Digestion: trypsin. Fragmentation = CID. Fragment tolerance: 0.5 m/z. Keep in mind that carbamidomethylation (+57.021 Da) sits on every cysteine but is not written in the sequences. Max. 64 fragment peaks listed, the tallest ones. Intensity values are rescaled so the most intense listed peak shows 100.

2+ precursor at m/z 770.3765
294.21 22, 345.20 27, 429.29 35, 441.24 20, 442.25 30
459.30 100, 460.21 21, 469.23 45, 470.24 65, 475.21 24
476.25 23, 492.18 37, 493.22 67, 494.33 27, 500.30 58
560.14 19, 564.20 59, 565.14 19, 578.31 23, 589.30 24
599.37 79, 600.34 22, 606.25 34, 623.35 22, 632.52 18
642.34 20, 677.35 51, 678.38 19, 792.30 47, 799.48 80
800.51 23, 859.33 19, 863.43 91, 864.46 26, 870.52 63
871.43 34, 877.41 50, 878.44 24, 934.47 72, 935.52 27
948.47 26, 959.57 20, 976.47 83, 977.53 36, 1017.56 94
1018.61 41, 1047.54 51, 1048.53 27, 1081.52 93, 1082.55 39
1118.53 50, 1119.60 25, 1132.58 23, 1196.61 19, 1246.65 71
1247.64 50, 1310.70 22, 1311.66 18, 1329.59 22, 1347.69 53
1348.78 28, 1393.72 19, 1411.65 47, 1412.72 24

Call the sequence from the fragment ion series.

At charge 2+, a precursor m/z of 770.3765 gives a neutral mass of 1538.738 Da.

y series, C-terminal residue first, counted from water plus a proton (19.018):
y2 294.21: +275.19 = a gap (could be C(+57.02) + D, or F + K/Q, or K/Q + M(+15.99), in either order)
y4 493.22: +199.01 = a gap (could be A + K/Q, in either order)
y5 564.20: +70.98 = A
y7 792.30: +228.10 = a gap (could be D + L/I, or E + V, or M + P, or N + N, in either order)
y8 863.43: +71.13 = A
y9 934.47: +71.04 = A
y10 1081.52: +147.05 = F
y11 1196.61: +115.09 = D
y12 1310.70: +114.09 = N
y13 1411.65: +100.95 = T
From the last y ion to the intact peptide (MH+): 128.10 = K/Q

From a start of one proton (1.007), the b ions read from the N-terminal end:
b? 459.30: +458.29 = an unread stretch
b? 606.25: +146.95 = F
b? 677.35: +71.10 = A
b? 877.41: +200.06 = a gap (could be A + E, or L/I + S, or T + V, in either order)
b? 976.47: +99.06 = V
b? 1047.54: +71.07 = A
b? 1118.53: +70.99 = A
b? 1246.65: +128.12 = K/Q
b? 1393.72: +147.07 = maybe F, or M(+15.99)
Last b ion to MH+ minus water: 128.02 = K/Q

Given the precursor mass, the b ion at 877.41 and the y ion at 792.30 break bonds that are 128.96 apart: E

From these steps alone: (K/Q)TNDFAAEVAA(K/Q)[gap 147.07](K/Q).

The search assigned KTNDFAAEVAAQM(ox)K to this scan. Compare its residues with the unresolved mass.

The gap of 147.07 is M(ox), calculated 147.035.
Whole peptide: calculated 1538.740 Da, measured 1538.738.

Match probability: 99%
Marked peaks: 294.21 (y2), 493.22 (y4), 564.20 (y5), 792.30 (y7), 863.43 (y8), 934.47 (y9), 1081.52 (y10), 1196.61 (y11), 1310.70 (y12), 1411.65 (y13), 459.30 (b4), 606.25 (b5), 677.35 (b6), 877.41 (b8), 976.47 (b9), 1047.54 (b10), 1118.53 (b11), 1246.65 (b12), 1393.72 (b13), 475.21 (y4-H2O), 441.24 (b4-H2O), 442.25 (b4-NH3), 589.30 (b5-NH3), 859.33 (b8-H2O), 578.31 (a5), 948.47 (a9), 460.21 (b4 13C), 494.33 (y4 13C), 565.14 (y5 13C), 678.38 (b6 13C), 864.46 (y8 13C), 878.44 (b8 13C), 935.52 (y9 13C), 977.53 (b9 13C), 1048.53 (b10 13C), 1082.55 (y10 13C), 1119.60 (b11 13C), 1247.64 (b12 13C), 1311.66 (y12 13C), 1412.72 (y13 13C)